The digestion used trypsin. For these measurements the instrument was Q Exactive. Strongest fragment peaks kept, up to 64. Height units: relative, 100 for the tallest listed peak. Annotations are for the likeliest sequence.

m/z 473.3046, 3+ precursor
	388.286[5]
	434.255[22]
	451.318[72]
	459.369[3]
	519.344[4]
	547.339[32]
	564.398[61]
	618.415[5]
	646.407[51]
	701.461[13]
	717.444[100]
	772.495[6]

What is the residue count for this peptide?
A total of 7 residues.

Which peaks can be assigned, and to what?
451.318 (y1 +K[TMTpro]), 564.398 (y2 +L), 701.461 (y3 +H), 772.495 (y4 +A), 434.255 (b1 +[TMTpro]-E), 547.339 (b2 +L), 646.407 (b3 +V), 717.444 (b4 +A), 519.344 (a2), 618.415 (a3)

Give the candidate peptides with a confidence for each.
* [TMTpro]-ELVAHLK[TMTpro], probability 99%